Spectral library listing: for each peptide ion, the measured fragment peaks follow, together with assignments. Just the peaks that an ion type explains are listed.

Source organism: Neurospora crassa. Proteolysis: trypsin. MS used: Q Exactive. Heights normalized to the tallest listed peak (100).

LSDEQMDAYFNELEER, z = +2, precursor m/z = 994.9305
101.071 32 immonium Q
102.055 15 immonium E
104.053 13 immonium M
120.081 30 immonium F
136.076 43 immonium Y
173.129 25 a2
175.119 68 y1
183.113 15 b2-H2O
201.123 37 b2
203.066 26 internal SD
217.082 20 internal DE-CO
235.108 10 internal AY
240.098 29 internal EQ-H2O
244.092 10 internal NE
245.076 55 internal DE
258.108 30 internal EQ
298.140 36 b3-H2O
304.161 54 y2
314.098 9 internal SDE-H2O
316.150 39 b3
318.111 9 internal MDA
332.109 27 internal SDE
355.123 11 internal DEQ-H2O
373.135 32 internal DEQ
417.200 15 a4
427.183 10 b4-H2O
433.205 30 y3
445.191 22 b4
460.165 21 internal SDEQ
546.288 39 y4
573.250 11 b5
675.327 17 y5
789.371 59 y6
936.441 100 y7
1099.504 86 y8
1170.539 86 y9
1285.568 75 y10
1416.612 53 y11
ID confidence: firm

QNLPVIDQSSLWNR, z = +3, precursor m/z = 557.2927
101.071 30 a1
112.087 13 immonium R-NH3
158.092 20 y1-NH3
159.092 26 immonium W
175.119 100 y1
225.099 13 b2-H2O
226.082 10 b2-NH3
243.109 27 b2
272.134 10 y2-NH3
289.162 10 y2
338.181 15 y5²⁺
356.191 29 b3
425.238 11 internal PVID
458.215 10 y3-NH3
475.241 46 y3
534.304 17 b5-H2O
552.315 22 b5
588.325 18 y4
675.357 41 y5
762.389 46 y6
873.419 12 y7-NH3
890.440 12 y7
ID confidence: firm

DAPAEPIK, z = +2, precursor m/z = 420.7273
102.055 11 immonium E
129.102 100 y1-H2O
130.086 40 y1-NH3
147.113 44 y1
159.076 70 a2
187.071 11 b2
240.134 9 internal APA
260.196 7 y2
298.139 29 internal PAE
327.694 36 y6²⁺
357.249 60 y3
395.193 17 internal PAEP
468.283 17 y4-H2O
486.290 6 y4
557.331 27 y5
ID confidence: firm

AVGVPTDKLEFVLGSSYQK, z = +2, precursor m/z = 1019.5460
101.071 4 immonium Q
120.081 5 immonium F
129.102 57 y1-H2O
130.086 5 y1-NH3
136.076 13 immonium Y
143.118 28 a2
147.113 9 y1
171.113 50 b2
181.098 4 internal PT-H2O
199.107 4 internal PT
228.134 100 b3
244.129 9 internal DK
257.161 10 y2-H2O
258.145 14 y2-NH3
275.171 7 y2
292.129 5 internal YQ
296.124 5 internal PTD-H2O
299.207 43 a4
314.134 17 internal PTD
327.167 2 internal TDK-H2O
327.203 11 b4
345.176 3 internal TDK
438.235 11 y3
442.229 22 internal PTDK
525.265 8 y4
555.313 9 internal PTDKL
612.293 7 y5
669.319 26 y6
684.356 11 internal PTDKLE
782.403 26 y7
847.437 3 y15-H2O²⁺
856.444 16 y15²⁺
881.473 15 y8
1011.513 3 y9-NH3
1028.537 15 y9
1139.567 3 y10-H2O
1157.586 18 y10
1256.668 6 b12
1270.663 11 y11
1513.777 3 y13
1711.893 19 y15
ID confidence: firm

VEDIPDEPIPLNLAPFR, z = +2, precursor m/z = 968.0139
102.055 4 immonium E
120.081 11 immonium F
169.097 3 internal AP
175.119 12 y1
183.149 11 internal IP-CO
185.092 8 internal PD-CO
201.123 36 a2
211.144 8 internal IP
213.087 24 internal PD
227.102 5 internal EP
229.118 39 b2
245.077 12 internal ED
324.119 3 internal PDE-H2O
325.187 7 internal PLN
326.172 4 internal DIP
342.129 36 internal PDE
344.145 100 b3
358.161 3 internal EDI
402.214 4 y3-NH3
419.240 18 y3
438.270 3 internal IPLN
439.182 13 internal PDEP
441.197 7 internal DIPD
464.276 4 y8²⁺
490.277 11 y4
552.269 7 internal PDEPI
603.358 4 y5
717.402 6 y6
910.518 3 y8-NH3
927.540 63 y8
1040.622 5 y9
1137.678 39 y10
1266.719 10 y11
1478.800 31 y13
ID confidence: firm